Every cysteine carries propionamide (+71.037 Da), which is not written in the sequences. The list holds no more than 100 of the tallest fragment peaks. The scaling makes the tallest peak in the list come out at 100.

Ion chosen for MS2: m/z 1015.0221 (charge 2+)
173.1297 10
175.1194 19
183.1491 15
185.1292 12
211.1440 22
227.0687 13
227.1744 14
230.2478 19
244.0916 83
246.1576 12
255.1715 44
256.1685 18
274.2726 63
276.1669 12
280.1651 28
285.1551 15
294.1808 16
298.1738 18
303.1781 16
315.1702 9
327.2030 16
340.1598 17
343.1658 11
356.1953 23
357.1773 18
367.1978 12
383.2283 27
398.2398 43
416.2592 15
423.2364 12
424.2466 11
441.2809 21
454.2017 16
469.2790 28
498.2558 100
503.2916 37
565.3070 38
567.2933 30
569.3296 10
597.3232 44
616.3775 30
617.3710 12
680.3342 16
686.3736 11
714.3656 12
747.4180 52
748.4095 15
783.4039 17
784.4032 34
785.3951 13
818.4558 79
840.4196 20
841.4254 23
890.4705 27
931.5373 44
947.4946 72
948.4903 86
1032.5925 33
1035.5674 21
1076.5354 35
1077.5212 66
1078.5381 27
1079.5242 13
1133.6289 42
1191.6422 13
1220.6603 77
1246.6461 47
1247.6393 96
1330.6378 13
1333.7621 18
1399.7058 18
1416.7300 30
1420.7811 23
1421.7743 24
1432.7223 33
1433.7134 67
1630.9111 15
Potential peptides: {"[Formyl]-LIQDVWGIEGPIDAAFTR": 0.90}
Monoisotopic mass: 2028.0316 Da
Mass error: -1.0 ppm
Intensity explained: 31%
Cleavages seen: 14 of 17
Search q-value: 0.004
Protein match: Vitronectin (Vtn, P29788)
Position in protein: 194-211
Observed mass: 2028.030 Da
Stretches of unproven order: L1-I2, P11-I12
Peak annotations: 498.2558 (b4), 948.4903 (y9 13C), 947.4946 (y9), 1246.6461 (y12), 255.1715 (b2), 597.3232 (b5), 565.3070 (y5), 1076.5354 (y10), 1432.7223 (y13), 890.4705 (y8), 383.2283 (b3), 840.4196 (b7), 175.1194 (y1), 357.1773 (int(IQD)), 783.4039 (b6), 680.3342 (y6), 227.1744 (a2), 423.2364 (y3), 276.1669 (y2), 569.3296 (a5)

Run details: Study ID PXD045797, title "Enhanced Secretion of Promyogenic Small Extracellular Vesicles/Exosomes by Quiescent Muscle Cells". Sample origin: Mus musculus. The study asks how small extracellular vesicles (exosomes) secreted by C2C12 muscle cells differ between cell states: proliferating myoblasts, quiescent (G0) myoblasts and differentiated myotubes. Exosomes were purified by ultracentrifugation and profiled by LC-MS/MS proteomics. Sample conditions: strain: C2C12A2 myoblast subclone; material: small extracellular vesicles (exosomes) from culture supernatant; extract: ultracentrifugation exosome pellet, SDS-PAGE in-gel trypsin digest. Digestion of the proteins employed trypsin. The instrument in this experiment was Orbitrap Exploris 240; ions were fragmented by HCD.